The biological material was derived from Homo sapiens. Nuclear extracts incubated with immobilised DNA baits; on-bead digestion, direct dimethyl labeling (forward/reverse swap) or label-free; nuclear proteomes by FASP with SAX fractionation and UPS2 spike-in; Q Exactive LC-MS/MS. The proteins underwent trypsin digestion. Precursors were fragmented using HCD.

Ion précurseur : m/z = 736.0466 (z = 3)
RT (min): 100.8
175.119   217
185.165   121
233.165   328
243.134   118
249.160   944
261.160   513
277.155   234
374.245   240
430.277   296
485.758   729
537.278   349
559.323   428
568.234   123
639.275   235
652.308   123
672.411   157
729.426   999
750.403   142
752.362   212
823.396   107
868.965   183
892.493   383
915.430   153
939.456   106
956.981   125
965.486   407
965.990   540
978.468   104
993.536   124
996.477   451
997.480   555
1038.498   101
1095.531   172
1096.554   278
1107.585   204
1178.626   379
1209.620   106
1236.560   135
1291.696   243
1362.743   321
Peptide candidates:
* LYSN(+0.98)DIHAIANTYGIEAALR: 0.99
Mods: deamidation on N4
Explained intensity: 56%
Cleavages seen: 13 of 19
Source protein: DNA-directed RNA polymerase I subunit RPA1 (POLR1A, O95602)
Position in protein: 1600-1619
Organism: Homo sapiens
Precursor neutral mass: 2205.118 Da
Assigned peaks:
729.426,y7
249.160,a2
965.990,y18(2+) M+1
559.323,y5
965.486,y18(2+)
892.493,y8
1178.626,y11
1362.743,y13
430.277,y4
1291.696,y12
277.155,b2
175.119,y1
1107.585,y10
672.411,y6
915.430,b8
750.403,y14(2+)
956.981,y18-17(2+)
993.536,y9
243.134,int(IE)
1038.498,y19-17(2+)